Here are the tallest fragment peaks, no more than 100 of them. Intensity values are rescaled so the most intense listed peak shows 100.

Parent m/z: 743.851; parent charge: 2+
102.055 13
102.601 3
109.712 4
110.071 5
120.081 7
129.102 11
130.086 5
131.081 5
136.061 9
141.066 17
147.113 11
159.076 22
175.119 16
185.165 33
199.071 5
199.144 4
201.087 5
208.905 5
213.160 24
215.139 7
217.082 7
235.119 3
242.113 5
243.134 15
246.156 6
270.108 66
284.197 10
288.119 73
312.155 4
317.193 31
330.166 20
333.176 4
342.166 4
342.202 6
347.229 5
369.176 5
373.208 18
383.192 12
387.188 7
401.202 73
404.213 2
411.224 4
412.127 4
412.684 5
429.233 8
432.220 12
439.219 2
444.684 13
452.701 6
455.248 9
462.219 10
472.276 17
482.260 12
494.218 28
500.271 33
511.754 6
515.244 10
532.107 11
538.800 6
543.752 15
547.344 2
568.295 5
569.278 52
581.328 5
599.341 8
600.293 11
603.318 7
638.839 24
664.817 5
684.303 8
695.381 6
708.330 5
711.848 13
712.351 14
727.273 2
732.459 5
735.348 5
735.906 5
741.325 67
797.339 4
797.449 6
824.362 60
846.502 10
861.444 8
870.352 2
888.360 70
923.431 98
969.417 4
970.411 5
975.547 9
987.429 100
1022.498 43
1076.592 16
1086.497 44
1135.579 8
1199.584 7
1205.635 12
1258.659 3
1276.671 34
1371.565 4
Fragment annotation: 102.055 [imm E], 110.071 [imm H], 131.081 [a2], 141.066 [b2-H2O], 159.076 [b2], 175.119 [y1], 185.165 [internal-LV-CO], 199.071 [internal-SE-H2O], 199.144 [internal-VV], 213.160 [internal-LV], 215.139 [internal-EL-CO], 217.082 [internal-SE], 243.134 [internal-EL], 246.156 [y2], 270.108 [b3-H2O], 288.119 [b3], 312.155 [internal-SEL-H2O], 317.193 [y3], 330.166 [internal-SEL], 342.202 [internal-ELV], 373.208 [a4], 383.192 [b4-H2O], 401.202 [b4], 412.684 [y8-CH4SO 2+], 429.233 [internal-SELV], 432.220 [y4], 444.684 [y8 2+], 462.219 [y9-CH4SO 2+], 472.276 [a5], 482.260 [b5-H2O], 494.218 [y9 2+], 500.271 [b5], 511.754 [y10-CH4SO 2+], 543.752 [y10 2+], 568.295 [y11-CH4SO 2+], 569.278 [y5], 581.328 [b6-H2O], 599.341 [b6], 600.293 [y11 2+], 664.817 [y12 2+], 684.303 [y6], 708.330 [y13 2+], 711.848 [precursor-CH4SO 2+], 712.351 [precursor-CH4SO 2+ iso1], 741.325 [y7], 824.362 [y8-CH4SO], 870.352 [y8-H2O], 888.360 [y8], 923.431 [y9-CH4SO], 969.417 [y9-H2O], 970.411 [y9-NH3], 987.429 [y9], 1022.498 [y10-CH4SO], 1086.497 [y10], 1135.579 [y11-CH4SO], 1199.584 [y11]
Sequences that fit:
1) ASELVVM[Oxidation]GDHDAAR	0.99
Modifications: oxidation on M7; Elemental formula: C60H99N19O23S; Backbone bonds with an ion: 13 of 13; Protein match: Myomesin-3 (MYOM3, Q5VTT5); Residues: 461-474; Taxon: Homo sapiens; Observed mass: 1485.687 Da

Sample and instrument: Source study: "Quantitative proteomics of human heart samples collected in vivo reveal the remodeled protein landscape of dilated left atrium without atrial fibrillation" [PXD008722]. The specimen is from Homo sapiens. Enzyme used for proteolysis: trypsin. Peptides were fragmented with HCD and the spectra were recorded on Q Exactive.